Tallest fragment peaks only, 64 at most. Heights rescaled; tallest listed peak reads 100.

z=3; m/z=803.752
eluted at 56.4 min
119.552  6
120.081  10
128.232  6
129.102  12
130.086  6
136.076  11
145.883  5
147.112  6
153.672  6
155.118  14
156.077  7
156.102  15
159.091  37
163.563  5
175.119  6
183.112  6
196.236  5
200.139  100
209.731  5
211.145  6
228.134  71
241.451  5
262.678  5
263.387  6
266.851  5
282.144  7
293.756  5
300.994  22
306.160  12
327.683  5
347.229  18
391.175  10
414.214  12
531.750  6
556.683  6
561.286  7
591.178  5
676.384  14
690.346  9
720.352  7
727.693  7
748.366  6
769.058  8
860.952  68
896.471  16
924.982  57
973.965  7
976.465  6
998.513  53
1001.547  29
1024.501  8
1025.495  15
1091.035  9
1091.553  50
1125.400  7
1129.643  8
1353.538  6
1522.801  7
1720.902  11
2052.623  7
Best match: NIWFGAPTTYEKPLDTVEK[+72.0211]K
Certainty: fairly high
Competing matches: none found
PTMs: lactylation on K19
Monoisotopic mass: 2408.2264 Da
Intensity explained: 70%
Backbone bonds with an ion: 11 of 19
Stretches of unproven order: N1-I2, P7-T8, T9-E11, P13-D15, T16-E18
Interpreted peaks:
120.08 → immonium F
129.10 → y_1-H2O
130.09 → y_1-NH3
136.08 → immonium Y
147.11 → y_1
159.09 → immonium W
200.14 → a_2
211.15 → int. PL
228.13 → b_2
347.23 → y_2
391.18 → int. WFG
414.21 → b_3
561.29 → b_4
676.38 → y_5
720.35 → int. PTTYEK
860.95 → y_14++
896.47 → y_15++
924.98 → y_16++
998.51 → y_17++
1001.55 → y_8
1091.55 → y_18++
1129.64 → y_9
1522.80 → y_12
1720.90 → y_14

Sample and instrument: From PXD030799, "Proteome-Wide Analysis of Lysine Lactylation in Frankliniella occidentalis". The biological material was derived from Frankliniella sp. BIOUG14947-G11. Experimental condition: material: whole insect; extract: anti-lactyllysine immunoaffinity enrichment. The proteins underwent trypsin digestion. Instrument: Q Exactive HF, HCD.